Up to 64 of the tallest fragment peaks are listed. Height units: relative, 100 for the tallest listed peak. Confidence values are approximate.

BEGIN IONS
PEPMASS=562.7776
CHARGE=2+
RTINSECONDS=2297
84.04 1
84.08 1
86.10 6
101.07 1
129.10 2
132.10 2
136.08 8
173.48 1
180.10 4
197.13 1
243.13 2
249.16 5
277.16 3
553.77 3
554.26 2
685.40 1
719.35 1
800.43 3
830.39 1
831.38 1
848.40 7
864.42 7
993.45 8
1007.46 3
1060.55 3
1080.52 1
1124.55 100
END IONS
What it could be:
1) YLEKDSQEL | 99%
Modifications: none; Precursor mass error: +0.8 ppm; Bonds covered: 4 of 8; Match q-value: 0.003; Protein match: MRN complex-interacting protein (MRNIP, Q6NTE8)
Annotation:
- 84.04: immonium E-H2O
- 84.08: immonium K-NH3
- 86.10: immonium L/I
- 101.07: immonium Q
- 132.10: y1
- 136.08: immonium Y
- 243.13: y2-H2O
- 249.16: a2
- 277.16: b2
- 553.77: prec-H2O++
- 554.26: prec-NH3++
- 719.35: y6
- 830.39: y7-H2O
- 831.38: y7-NH3
- 848.40: y7
- 864.42: b7
- 993.45: b8
- 1124.55: prec

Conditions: This one is from Homo sapiens. Recorded for this sample: run type: fraction series; strain: SK-N-MC expressing HLA-A*02:01; material: cells; health: Ewing sarcoma; treatment: untreated; extract: HLA class I peptides (bb7.2 immunoprecipitation); fraction: 3. The experiment did not involve protease digestion of the sample. Source instrument: Orbitrap Fusion.